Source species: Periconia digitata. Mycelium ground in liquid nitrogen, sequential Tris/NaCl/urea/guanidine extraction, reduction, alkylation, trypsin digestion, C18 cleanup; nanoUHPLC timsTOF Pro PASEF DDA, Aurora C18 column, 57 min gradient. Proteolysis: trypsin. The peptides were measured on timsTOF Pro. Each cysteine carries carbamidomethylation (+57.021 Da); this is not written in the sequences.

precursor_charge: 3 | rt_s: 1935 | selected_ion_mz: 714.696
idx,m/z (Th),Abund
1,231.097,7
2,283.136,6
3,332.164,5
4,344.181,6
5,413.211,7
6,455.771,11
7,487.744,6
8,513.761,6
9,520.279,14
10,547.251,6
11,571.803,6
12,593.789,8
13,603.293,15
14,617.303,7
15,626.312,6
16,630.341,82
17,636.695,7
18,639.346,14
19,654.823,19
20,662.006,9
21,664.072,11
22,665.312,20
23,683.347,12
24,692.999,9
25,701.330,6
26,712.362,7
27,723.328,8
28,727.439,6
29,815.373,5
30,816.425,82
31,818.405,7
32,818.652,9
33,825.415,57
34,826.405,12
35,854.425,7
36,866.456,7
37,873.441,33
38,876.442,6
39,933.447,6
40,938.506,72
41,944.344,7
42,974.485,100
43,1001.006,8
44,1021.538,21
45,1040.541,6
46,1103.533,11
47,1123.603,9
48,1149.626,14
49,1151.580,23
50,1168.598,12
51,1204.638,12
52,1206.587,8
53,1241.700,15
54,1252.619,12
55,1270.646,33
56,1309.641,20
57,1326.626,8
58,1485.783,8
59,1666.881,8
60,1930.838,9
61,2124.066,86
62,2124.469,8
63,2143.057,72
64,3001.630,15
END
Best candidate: AAGDKPVWITETGWPVTGEK
Conf.: high
PTMs: none
Theoretical neutral mass: 2141.0793 Da
Cleavages seen: 8 of 19
Source protein: Uncharacterized protein (PDIGIT_LOCUS15482, A0A9W4XZE0)
Observed mass: 2141.066 Da
Order not fixed by the main ion series: A1-V7, P15-K20
Fragment annotation: 231.097 -> int(TE), 344.181 -> int(ITE), 413.211 -> b8(2+), 487.744 -> y9(2+), 520.279 -> b10(2+), 593.789 -> y11-H2O(2+), 626.312 -> b12-H2O(2+), 630.341 -> y6, 639.346 -> b7, 654.823 -> b13-H2O(2+), 816.425 -> y7, 825.415 -> b8, 873.441 -> y8, 938.506 -> b9, 974.485 -> y9, 1021.538 -> b10-H2O, 1103.533 -> y10, 1151.580 -> b11-NH3, 1168.598 -> b11, 1252.619 -> b12-NH3, 1309.641 -> b13-NH3